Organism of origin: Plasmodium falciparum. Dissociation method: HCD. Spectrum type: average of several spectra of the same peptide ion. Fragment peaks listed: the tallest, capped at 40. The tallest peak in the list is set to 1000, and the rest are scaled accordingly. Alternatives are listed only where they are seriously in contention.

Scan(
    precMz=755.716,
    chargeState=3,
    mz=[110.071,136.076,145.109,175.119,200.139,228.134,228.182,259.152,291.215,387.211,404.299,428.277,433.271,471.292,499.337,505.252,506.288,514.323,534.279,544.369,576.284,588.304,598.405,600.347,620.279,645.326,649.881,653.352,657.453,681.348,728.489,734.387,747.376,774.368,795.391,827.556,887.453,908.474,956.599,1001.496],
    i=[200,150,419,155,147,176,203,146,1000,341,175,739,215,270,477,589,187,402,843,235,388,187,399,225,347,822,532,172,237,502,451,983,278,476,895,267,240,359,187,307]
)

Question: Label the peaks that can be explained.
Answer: 291.215 = y1 +K[+144.1021], 428.277 = y2 +H, 588.304 = y3 +C[+57.0215], 645.326 = y4 +G, 774.368 = y5 +E, 887.453 = y6 +I, 1001.496 = y7 +N, 259.152 = b1 +[+144.1021]-N, 387.211 = b2 +Q, 534.279 = b3 +F, 681.348 = b4 +F, 795.391 = b5 +N, 908.474 = b6 +L, 506.288 = a3, 653.352 = a4, 200.139 = internal-NL-CO, 228.134 = internal-NL, 110.071 = imm(H), 145.109 = tag ion

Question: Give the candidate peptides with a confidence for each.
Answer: [+144.1021]-NQFFNLNEINIEGC[+57.0215]HK[+144.1021], 99%

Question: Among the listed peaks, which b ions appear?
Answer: b1, b2, b3, b4, b5 and b6.